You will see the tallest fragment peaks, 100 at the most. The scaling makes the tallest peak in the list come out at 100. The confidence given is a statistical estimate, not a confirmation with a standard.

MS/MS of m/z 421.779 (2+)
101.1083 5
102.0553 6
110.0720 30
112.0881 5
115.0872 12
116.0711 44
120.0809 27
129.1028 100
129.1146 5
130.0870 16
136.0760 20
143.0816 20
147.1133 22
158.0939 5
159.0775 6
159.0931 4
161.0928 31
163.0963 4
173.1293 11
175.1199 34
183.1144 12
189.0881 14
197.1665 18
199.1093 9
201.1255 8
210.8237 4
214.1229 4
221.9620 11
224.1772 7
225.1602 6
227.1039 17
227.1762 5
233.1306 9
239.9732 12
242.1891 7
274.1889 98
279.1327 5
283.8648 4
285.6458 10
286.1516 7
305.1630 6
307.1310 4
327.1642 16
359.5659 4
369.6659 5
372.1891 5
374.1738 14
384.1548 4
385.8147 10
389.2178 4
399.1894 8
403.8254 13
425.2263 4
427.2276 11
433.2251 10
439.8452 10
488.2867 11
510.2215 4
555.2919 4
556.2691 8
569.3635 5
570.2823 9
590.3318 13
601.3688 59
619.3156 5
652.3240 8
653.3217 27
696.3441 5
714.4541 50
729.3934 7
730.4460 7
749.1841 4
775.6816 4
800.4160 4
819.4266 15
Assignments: 101.1083 is a1, 112.0881 is immonium R-17, 129.1146 is immonium R, 158.0939 is y1-17, 175.1199 is y1, 224.1772 is b2-18, 225.1602 is b2-17, 242.1891 is b2, 274.1889 is y2, 372.1891 is y3-17, 389.2178 is y3, 488.2867 is y4, 569.3635 is b5, 601.3688 is y5, 714.4541 is y6
Best match: KILVDVR
ID confidence: medium
Competing matches: KLLVDVR (very low)
Measured neutral mass: 841.543 Da

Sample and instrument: The sample originates from Saccharomyces cerevisiae. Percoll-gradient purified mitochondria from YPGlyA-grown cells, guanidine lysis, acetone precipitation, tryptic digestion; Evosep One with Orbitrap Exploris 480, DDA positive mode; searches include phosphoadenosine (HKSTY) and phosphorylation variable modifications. Sample details: material: mitochondria; genotype: fmp40 deletion; method: Orbitrap Exploris 480, DDA positive mode. The proteins had been digested by trypsin. Fragmentation mode: HCD.